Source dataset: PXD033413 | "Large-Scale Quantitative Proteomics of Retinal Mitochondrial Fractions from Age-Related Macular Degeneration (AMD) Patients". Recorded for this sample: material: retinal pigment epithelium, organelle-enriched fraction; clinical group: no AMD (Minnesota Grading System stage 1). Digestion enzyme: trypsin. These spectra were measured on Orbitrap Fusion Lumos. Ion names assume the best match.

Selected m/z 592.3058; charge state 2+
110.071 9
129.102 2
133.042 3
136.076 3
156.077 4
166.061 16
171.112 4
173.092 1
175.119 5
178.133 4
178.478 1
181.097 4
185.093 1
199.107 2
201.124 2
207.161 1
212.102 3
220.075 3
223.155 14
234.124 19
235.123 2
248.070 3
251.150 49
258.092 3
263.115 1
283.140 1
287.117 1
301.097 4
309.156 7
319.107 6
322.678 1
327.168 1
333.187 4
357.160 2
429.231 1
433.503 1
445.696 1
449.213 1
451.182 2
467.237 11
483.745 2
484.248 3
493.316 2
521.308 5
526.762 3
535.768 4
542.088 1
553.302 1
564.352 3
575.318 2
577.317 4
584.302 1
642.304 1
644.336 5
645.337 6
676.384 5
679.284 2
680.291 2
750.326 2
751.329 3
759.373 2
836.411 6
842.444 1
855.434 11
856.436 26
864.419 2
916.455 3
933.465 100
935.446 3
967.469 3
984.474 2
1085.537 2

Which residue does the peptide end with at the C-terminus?
R, arginine.

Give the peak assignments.
175.12: y1
577.32: y5
676.38: y6
836.41: y7
933.47: y8
467.24: y8^2+
535.77: y9^2+
251.15: b2
916.46: y8-NH3
526.76: y9-H2O^2+
223.16: a2
201.12: int(SL)
258.09: int(PC(cam))
357.16: int(PC(cam)V)
110.07: immonium H
133.04: immonium C(cam)

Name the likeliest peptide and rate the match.
LHPC(cam)VMASLR
Est. probability: 99%

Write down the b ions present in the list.
b2.

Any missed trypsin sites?
No missed sites.